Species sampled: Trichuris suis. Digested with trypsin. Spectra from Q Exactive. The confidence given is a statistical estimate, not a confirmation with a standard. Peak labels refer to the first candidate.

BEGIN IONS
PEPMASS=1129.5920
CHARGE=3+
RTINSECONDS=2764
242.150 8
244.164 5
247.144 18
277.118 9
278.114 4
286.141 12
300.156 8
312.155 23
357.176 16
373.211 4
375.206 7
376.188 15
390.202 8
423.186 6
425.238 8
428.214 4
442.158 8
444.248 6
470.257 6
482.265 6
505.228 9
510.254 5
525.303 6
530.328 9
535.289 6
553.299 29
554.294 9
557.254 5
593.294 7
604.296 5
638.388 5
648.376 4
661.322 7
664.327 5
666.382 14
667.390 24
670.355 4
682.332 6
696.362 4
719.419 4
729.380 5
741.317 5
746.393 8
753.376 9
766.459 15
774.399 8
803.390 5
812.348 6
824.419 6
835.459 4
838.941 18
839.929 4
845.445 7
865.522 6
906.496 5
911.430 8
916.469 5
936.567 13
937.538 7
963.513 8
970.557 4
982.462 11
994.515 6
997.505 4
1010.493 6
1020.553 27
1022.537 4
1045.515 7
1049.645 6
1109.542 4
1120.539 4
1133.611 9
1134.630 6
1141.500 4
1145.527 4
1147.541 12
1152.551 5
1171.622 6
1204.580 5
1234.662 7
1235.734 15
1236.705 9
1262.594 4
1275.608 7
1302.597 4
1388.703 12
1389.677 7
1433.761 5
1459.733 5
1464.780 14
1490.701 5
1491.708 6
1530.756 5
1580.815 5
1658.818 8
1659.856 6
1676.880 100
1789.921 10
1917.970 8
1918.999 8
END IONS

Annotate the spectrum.
y6 530.328, y7 +H 667.390, y8 +V 766.459, y9 +V 865.522, y10 +A 936.567, y11 +L 1049.645, y12 +W 1235.734, y15 +GGD 1464.780, y17 +PD 1676.880, y17++ 838.941, y24++ 1171.622, b2 +VF 247.144, b3 +E 376.188, b5 +LD 604.296, b6 +G 661.322, b7 +L 774.399, b8 +A 845.445, b9 +A 916.469, b10 +E 1045.515, y17-NH3 1659.856, b18-H2O 1789.921, internal-GLA 242.150, internal-LDG 286.141, internal-PVD 312.155, internal-DGLA 357.176, internal-FEL 390.202, internal-PVDL 425.238, internal-PDGGD 442.158, internal-PVDLG 482.265, internal-FELD 505.228, internal-PVDLGA 553.299

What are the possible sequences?
VFELDGLAAEPVDLGAIPDGGDWLAVVHGAIAAK
Posterior probability: 99%

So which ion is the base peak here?
You are looking at y17 at m/z 1676.880, which corresponds to the last 17 residues (PDGGDWLAVVHGAIAAK), charge 1+.

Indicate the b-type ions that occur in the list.
b2, b3, b5, b6, b7, b8, b9 and b10.

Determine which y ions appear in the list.
y6, y7, y8, y9, y10, y11, y12, y15, y17 and y24.